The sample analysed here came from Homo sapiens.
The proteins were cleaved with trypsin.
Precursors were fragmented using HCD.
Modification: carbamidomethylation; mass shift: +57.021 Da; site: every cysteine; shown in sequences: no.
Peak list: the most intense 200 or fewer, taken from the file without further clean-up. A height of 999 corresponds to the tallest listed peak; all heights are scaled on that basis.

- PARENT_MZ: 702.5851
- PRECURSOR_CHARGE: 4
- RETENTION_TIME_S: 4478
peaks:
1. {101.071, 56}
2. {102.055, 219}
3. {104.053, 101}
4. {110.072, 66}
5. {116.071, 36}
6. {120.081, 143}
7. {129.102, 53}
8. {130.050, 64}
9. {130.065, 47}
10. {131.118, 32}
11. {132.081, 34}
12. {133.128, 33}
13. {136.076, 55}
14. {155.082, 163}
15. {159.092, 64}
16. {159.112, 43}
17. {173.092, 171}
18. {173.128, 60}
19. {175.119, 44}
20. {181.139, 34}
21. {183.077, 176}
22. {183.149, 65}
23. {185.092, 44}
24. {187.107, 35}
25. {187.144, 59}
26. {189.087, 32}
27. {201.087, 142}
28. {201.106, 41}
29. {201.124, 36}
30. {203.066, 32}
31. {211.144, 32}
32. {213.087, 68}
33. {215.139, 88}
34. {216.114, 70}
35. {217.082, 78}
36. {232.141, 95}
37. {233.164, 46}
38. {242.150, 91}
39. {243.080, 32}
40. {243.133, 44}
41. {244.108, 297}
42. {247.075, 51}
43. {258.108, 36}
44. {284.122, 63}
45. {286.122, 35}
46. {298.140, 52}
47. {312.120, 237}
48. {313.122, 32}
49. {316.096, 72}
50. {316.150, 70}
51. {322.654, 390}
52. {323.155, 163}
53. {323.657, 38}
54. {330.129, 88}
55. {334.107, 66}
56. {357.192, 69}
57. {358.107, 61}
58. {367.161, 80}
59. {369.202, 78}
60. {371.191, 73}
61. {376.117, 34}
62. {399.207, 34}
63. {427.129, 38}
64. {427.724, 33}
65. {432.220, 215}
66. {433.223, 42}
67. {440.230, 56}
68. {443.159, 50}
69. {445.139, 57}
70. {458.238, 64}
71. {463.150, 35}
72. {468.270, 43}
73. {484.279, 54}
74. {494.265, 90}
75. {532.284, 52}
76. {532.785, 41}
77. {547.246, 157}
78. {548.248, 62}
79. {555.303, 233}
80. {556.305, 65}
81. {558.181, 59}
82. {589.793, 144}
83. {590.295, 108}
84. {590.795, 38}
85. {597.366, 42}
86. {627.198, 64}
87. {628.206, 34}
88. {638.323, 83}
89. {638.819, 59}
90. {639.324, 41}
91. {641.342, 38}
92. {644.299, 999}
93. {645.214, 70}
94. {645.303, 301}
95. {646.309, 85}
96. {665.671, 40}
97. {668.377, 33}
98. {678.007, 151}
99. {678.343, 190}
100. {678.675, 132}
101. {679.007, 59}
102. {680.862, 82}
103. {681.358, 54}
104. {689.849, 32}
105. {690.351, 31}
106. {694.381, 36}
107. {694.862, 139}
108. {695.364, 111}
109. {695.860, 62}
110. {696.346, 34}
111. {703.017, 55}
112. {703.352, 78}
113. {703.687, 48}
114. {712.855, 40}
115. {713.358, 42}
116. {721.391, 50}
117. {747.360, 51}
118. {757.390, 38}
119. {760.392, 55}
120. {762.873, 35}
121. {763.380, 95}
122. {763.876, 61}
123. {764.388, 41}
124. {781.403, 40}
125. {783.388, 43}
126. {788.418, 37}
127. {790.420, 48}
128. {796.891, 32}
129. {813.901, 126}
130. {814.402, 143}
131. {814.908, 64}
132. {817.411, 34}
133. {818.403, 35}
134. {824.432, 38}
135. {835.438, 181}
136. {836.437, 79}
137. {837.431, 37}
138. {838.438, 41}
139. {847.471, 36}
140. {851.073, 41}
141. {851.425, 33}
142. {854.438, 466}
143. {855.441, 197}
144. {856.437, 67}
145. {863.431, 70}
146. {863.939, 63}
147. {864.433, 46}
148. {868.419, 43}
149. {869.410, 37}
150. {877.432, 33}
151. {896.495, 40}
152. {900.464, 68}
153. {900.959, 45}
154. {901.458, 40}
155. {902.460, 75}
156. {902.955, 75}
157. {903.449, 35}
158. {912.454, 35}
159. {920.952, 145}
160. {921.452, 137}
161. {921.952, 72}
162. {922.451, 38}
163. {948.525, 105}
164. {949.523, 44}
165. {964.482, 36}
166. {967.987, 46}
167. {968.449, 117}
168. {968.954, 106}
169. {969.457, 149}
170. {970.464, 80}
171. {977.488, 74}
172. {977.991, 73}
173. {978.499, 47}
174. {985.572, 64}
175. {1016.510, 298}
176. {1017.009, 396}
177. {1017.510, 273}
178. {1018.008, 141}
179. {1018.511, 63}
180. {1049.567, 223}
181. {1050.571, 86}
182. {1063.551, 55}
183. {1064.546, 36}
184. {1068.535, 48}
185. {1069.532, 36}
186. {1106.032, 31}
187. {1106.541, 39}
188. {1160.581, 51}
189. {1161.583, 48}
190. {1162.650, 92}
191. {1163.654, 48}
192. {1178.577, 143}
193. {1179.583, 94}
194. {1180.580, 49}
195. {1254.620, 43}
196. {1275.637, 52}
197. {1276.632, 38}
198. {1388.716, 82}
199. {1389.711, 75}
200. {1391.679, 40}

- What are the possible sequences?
  EAEMDSIPMGLNKHWVDPLPDAEGR
Conf.: secure

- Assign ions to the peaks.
  175.12 (y1 +R) | 232.14 (y2 +G) | 432.22 (y4 +AE) | 547.25 (y5 +D) | 644.30 (y6 +P) | 322.65 (y6 2+) | 757.39 (y7 +L) | 854.44 (y8 +P) | 427.72 (y8 2+) | 969.46 (y9 +D) | 1068.54 (y10 +V) | 1254.62 (y11 +W) | 1391.68 (y12 +H) | 696.35 (y12 2+) | 760.39 (y13 2+ +K) | 817.41 (y14 2+ +N) | 902.46 (y16 2+ +GL) | 967.99 (y17 2+ +M) | 1016.51 (y18 2+ +P) | 678.01 (y18 3+) | 201.09 (b2 +EA) | 330.13 (b3 +E) | 183.08 (b2-H2O) | 312.12 (b3-H2O) | 443.16 (b4-H2O) | 558.18 (b5-H2O) | 645.21 (b6-H2O) | 968.45 (b17-H2O 2+) | 102.06 (a1) | 173.09 (a2) | 173.13 (internal SI-CO) | 183.15 (internal IP-CO) | 185.09 (internal DP-CO) | 201.12 (internal SI) | 203.07 (internal DS) | 211.14 (internal IP) | 213.09 (internal DP) | 247.08 (internal MD) | 258.11 (internal AEG) | 284.12 (internal PDA) | 286.12 (internal PMG) | 298.14 (internal DSI-H2O) | 316.10 (internal MDS-H2O) | 316.15 (internal DSI) | 334.11 (internal MDS) | 358.11 (internal EMD-H2O) | 376.12 (internal EMD) | 399.21 (internal IPMG) | 463.15 (internal EMDS) | 494.27 (internal PLPDA) | 641.34 (internal PMGLNK) | 104.05 (imm(M)) | 110.07 (imm(H)) | 159.09 (imm(W)) | 313.12 (b3-H2O M+1) | 323.16 (y6 2+ M+1) | 323.66 (y6 2+ M+2) | 433.22 (y4 M+1) | 548.25 (y5 M+1) | 645.30 (y6 M+1) | 646.31 (y6 M+2) | 678.34 (y18 3+ M+1) | 678.68 (y18 3+ M+2) | 679.01 (y18 3+ M+3) | 855.44 (y8 M+1) | 856.44 (y8 M+2) | 902.96 (y16 2+ M+1) | 903.45 (y16 2+ M+2) | 968.95 (b17-H2O 2+ M+1) | 970.46 (y9 M+1) | 1017.01 (y18 2+ M+1) | 1017.51 (y18 2+ M+2) | 1018.01 (y18 2+ M+3) | 1069.53 (y10 M+1)

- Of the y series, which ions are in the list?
  y1, y2, y4, y5, y6, y7, y8, y9, y10, y11, y12, y13, y14, y16, y17 and y18.

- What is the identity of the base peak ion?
  Peak at m/z 644.299, assigned y6: the last 6 residues (PDAEGR), charge 1+.